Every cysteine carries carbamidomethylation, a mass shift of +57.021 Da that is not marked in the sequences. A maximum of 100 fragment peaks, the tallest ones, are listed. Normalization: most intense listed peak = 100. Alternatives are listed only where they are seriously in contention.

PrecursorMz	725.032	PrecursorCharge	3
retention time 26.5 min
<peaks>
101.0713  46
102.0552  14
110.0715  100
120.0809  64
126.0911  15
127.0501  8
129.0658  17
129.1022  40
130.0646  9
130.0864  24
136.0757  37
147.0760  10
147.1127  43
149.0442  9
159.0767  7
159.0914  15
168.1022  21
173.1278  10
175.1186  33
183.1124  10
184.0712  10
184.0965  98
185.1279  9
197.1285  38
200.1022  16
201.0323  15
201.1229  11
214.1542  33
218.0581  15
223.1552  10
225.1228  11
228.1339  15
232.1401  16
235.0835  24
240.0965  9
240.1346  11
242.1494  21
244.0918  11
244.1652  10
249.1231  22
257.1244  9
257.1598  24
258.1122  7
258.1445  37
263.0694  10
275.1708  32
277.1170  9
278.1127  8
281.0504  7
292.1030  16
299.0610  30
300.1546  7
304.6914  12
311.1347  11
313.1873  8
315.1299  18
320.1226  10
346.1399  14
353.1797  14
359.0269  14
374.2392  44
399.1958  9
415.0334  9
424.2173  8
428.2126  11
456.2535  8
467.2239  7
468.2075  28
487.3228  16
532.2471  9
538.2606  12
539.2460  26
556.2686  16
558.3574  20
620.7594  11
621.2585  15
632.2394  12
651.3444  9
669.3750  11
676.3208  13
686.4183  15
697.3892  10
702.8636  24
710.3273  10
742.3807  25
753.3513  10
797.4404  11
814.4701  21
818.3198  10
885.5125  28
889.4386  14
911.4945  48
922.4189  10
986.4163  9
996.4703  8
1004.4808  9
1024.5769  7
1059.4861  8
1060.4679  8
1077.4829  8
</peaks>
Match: QIQDAIDM(ox)EK(succ)AQQALVQK (99%)
Modified residues: oxidation on M8 and succinylation on K10; Elemental formula: C91H153N25O34S; Share of listed intensity explained: 36%; Source protein: ATP synthase peripheral stalk subunit b, mitochondrial (Atp5pb, Q9CQQ7); Organism: Mus musculus; Measured neutral mass: 2172.074 Da; Order not shown by the fragments: Q1-I2, Q3-A5, I6-E9
Peak labels:
  101.07 a1
  102.06 Imm-E
  129.10 y1-H2O
  130.09 y1-NH3
  147.11 y1
  214.15 a2
  225.12 b2-NH3
  242.15 b2
  244.17 y4^2
  257.16 y2-H2O
  258.14 y2-NH3
  275.17 y2
  300.15 internal DAI
  313.19 internal QAL
  315.13 internal QDA
  353.18 b3-NH3
  374.24 y3
  399.20 internal AQQA
  428.21 internal K(succ)AQ
  467.22 b4-H2O
  468.21 b4-NH3
  487.32 y4
  538.26 b5-H2O
  539.25 b5-NH3
  556.27 b5
  558.36 y5
  651.34 b6-H2O
  686.42 y6
  814.47 y7
  885.51 y8
  1060.47 b9

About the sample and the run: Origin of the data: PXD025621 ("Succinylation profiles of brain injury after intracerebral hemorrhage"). organism=Mus musculus. The study asks how lysine succinylation of brain proteins changes after intracerebral hemorrhage in mice. Hemorrhage was induced by collagenase injection into the left striatum, with saline-injected sham controls. Brain tissue was taken 3 days later for label-free quantitative succinylproteomics, with three biological replicates per group. Recorded for this sample: strain: C57BL/6; material: brain tissue; treatment: sham (saline injection); time: 3 days after surgery; extract: succinyllysine-enriched peptides. Digestion was done with trypsin. Mass spectrometer: Q Exactive HF. Fragmentation method: HCD.